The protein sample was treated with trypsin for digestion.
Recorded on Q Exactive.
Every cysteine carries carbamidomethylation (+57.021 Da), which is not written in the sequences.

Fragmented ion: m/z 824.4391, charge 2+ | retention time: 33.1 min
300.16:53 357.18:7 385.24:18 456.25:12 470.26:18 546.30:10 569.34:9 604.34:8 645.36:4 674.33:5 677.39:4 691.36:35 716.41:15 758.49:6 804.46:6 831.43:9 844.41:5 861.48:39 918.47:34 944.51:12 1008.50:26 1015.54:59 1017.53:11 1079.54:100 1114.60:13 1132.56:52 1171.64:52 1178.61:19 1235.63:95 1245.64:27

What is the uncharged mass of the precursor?
Taking the proton mass 1.00728 off the m/z and then multiplying by 2 gives 1646.864 Da.

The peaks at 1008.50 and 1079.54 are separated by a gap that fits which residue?
The residue mass of alanine (A) is 71.04, which matches the gap of 71.04.

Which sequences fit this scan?
LADIGVAM[+15.9949]GISGTEVAK
Confidence in the match: high, 99%

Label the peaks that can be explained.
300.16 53 ?
357.18 7 int ADIG
385.24 18 ?
456.25 12 ?
470.26 18 b5
546.30 10 ?
569.34 9 b6
604.34 8 y6
645.36 4 ?
674.33 5 y7-NH3
677.39 4 ?
691.36 35 y7
716.41 15 ?
758.49 6 ?
804.46 6 y8
831.43 9 ?
844.41 5 b9
861.48 39 y9
918.47 34 ?
944.51 12 y10-CH4SO
1008.50 26 y10
1015.54 59 y11-CH4SO
1017.53 11 ?
1079.54 100 y11
1114.60 13 ?
1132.56 52 ?
1171.64 52 y13-CH4SO
1178.61 19 y12
1235.63 95 y13
1245.64 27 ?

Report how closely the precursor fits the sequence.
The error is +5.3 ppm relative to the theoretical m/z of 824.4347.

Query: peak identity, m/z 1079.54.
mz=1079.54; ion=y11; description=the last 11 residues (AMGISGTEVAK), charge 1+